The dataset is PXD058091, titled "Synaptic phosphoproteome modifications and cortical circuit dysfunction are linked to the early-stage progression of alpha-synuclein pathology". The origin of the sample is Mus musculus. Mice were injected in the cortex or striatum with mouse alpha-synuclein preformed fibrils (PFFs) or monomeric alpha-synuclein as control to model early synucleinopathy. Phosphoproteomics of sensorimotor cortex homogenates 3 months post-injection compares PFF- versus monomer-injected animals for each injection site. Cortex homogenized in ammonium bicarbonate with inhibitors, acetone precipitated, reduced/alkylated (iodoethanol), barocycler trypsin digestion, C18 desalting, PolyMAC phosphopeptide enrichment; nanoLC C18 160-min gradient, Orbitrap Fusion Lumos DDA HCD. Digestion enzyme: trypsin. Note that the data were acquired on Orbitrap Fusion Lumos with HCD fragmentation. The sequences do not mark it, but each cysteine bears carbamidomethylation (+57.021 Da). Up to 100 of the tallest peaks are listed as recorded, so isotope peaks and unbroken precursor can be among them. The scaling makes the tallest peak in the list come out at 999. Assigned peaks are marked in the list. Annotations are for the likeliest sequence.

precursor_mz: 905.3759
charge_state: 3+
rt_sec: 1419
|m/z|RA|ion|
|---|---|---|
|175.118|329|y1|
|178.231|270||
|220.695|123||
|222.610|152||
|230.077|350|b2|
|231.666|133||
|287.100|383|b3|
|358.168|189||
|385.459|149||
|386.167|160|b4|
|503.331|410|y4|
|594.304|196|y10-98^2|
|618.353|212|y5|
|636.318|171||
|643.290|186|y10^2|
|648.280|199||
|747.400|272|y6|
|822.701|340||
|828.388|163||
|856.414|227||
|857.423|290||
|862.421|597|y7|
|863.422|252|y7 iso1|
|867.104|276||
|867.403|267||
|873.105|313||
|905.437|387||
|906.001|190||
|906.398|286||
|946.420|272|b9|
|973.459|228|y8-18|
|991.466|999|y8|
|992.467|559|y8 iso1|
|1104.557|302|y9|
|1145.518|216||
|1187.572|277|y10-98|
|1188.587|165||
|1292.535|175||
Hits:
  NDGVKESSES[Phospho]TNTT[Phospho]IEDEDTKVR (prob. 0.15)
  NDGVKESSES[Phospho]T[Phospho]NTTIEDEDTKVR (prob. 0.10)
  NDGVKESSEST[Phospho]NTT[Phospho]IEDEDTKVR (prob. 0.10)
  NDGVKESSES[Phospho]TNT[Phospho]TIEDEDTKVR (prob. 0.10)
Observed mass: 2713.106 Da